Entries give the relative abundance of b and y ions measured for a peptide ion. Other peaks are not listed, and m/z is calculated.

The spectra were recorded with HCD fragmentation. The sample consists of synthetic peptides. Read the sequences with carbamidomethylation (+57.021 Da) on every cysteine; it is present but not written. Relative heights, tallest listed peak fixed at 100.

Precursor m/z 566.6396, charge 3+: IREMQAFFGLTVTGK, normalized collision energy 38
<pre>
Ion at 147.113, int. 22 [y1+]
Ion at 204.134, int. 23 [y2+]
Ion at 270.192, int. 6 [b2+]
Ion at 305.182, int. 62 [y3+]
Ion at 329.671, int. 11 [b5++]
Ion at 365.189, int. 3 [b6++]
Ion at 399.235, int. 10 [b3+]
Ion at 404.250, int. 22 [y4+]
Ion at 505.298, int. 33 [y5+]
Ion at 530.276, int. 23 [b4+]
Ion at 618.382, int. 15 [y6+]
Ion at 658.334, int. 49 [b5+]
Ion at 675.404, int. 69 [y7+]
Ion at 729.371, int. 100 [b6+]
Ion at 822.472, int. 45 [y8+]
Ion at 876.440, int. 48 [b7+]
Ion at 969.540, int. 5 [y9+]
Ion at 1040.578, int. 3 [y10+]
Ion at 1080.530, int. 13 [b9+]
</pre>

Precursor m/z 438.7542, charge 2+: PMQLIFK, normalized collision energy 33
<pre>
Ion at 147.113, int. 93 [y1+]
Ion at 229.101, int. 32 [b2+]
Ion at 294.181, int. 76 [y2+]
Ion at 357.159, int. 79 [b3+]
Ion at 470.243, int. 53 [b4+]
Ion at 583.327, int. 11 [b5+]
Ion at 648.408, int. 57 [y5+]
Ion at 779.448, int. 100 [y6+]
</pre>

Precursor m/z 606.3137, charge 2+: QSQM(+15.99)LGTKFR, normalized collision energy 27
<pre>
Ion at 175.119, int. 27 [y1+]
Ion at 216.098, int. 19 [b2+]
Ion at 322.187, int. 23 [y2+]
Ion at 344.156, int. 12 [b3+]
Ion at 434.739, int. 11 [y7++]
Ion at 450.282, int. 18 [y3+]
Ion at 491.192, int. 9 [b4+]
Ion at 498.768, int. 29 [y8++]
Ion at 542.284, int. 44 [y9++]
Ion at 551.330, int. 8 [y4+]
Ion at 604.276, int. 6 [b5+]
Ion at 608.352, int. 100 [y5+]
Ion at 721.436, int. 48 [y6+]
Ion at 868.471, int. 36 [y7+]
Ion at 996.530, int. 28 [y8+]
Ion at 1037.508, int. 4 [b9+]
Ion at 1083.562, int. 9 [y9+]
</pre>

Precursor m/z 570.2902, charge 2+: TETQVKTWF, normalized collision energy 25
<pre>
Ion at 166.086, int. 63 [y1+]
Ion at 231.098, int. 78 [b2+]
Ion at 332.145, int. 13 [b3+]
Ion at 352.166, int. 11 [y2+]
Ion at 453.213, int. 5 [y3+]
Ion at 455.245, int. 27 [y7++]
Ion at 460.204, int. 8 [b4+]
Ion at 559.272, int. 15 [b5+]
Ion at 581.308, int. 36 [y4+]
Ion at 680.377, int. 43 [y5+]
Ion at 788.415, int. 21 [b7+]
Ion at 808.435, int. 23 [y6+]
Ion at 909.483, int. 100 [y7+]
Ion at 974.494, int. 23 [b8+]
</pre>

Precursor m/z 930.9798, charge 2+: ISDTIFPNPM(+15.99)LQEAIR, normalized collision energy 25
<pre>
Ion at 175.119, int. 2 [y1+]
Ion at 201.123, int. 1 [b2+]
Ion at 288.203, int. 1 [y2+]
Ion at 316.150, int. 2 [b3+]
Ion at 359.240, int. 2 [y3+]
Ion at 417.198, int. 17 [b4+]
Ion at 487.260, int. 2 [y8++]
Ion at 488.283, int. 2 [y4+]
Ion at 530.282, int. 13 [b5+]
Ion at 544.282, int. 1 [y9++]
Ion at 592.808, int. 14 [y10++]
Ion at 616.341, int. 2 [y5+]
Ion at 666.342, int. 30 [y11++]
Ion at 677.350, int. 15 [b6+]
Ion at 722.884, int. 1 [y12++]
Ion at 729.425, int. 1 [y6+]
Ion at 773.408, int. 1 [y13++]
Ion at 774.403, int. 1 [b7+]
Ion at 830.922, int. 1 [y14++]
Ion at 874.438, int. 1 [y15++]
Ion at 876.461, int. 1 [y7+]
Ion at 888.446, int. 3 [b8+]
Ion at 973.514, int. 16 [y8+]
Ion at 1087.556, int. 4 [y9+]
Ion at 1132.534, int. 1 [b10+]
Ion at 1184.609, int. 100 [y10+]
Ion at 1245.618, int. 1 [b11+]
Ion at 1331.678, int. 41 [y11+]
Ion at 1373.677, int. 1 [b12+]
Ion at 1444.762, int. 4 [y12+]
Ion at 1502.720, int. 1 [b13+]
Ion at 1545.809, int. 1 [y13+]
Ion at 1573.757, int. 1 [b14+]
Ion at 1686.841, int. 1 [b15+]
</pre>

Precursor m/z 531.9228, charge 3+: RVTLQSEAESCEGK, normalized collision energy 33
<pre>
Ion at 147.113, int. 24 [y1+]
Ion at 204.134, int. 30 [y2+]
Ion at 256.177, int. 4 [b2+]
Ion at 299.687, int. 16 [b5++]
Ion at 333.177, int. 15 [y3+]
Ion at 343.203, int. 7 [b6++]
Ion at 357.224, int. 42 [b3+]
Ion at 407.725, int. 4 [b7++]
Ion at 470.309, int. 100 [b4+]
Ion at 493.208, int. 25 [y4+]
Ion at 580.240, int. 75 [y5+]
Ion at 598.367, int. 74 [b5+]
Ion at 685.399, int. 32 [b6+]
Ion at 709.282, int. 56 [y6+]
Ion at 780.319, int. 96 [y7+]
Ion at 814.442, int. 50 [b7+]
Ion at 885.479, int. 12 [b8+]
Ion at 909.362, int. 15 [y8+]
Ion at 996.394, int. 28 [y9+]
</pre>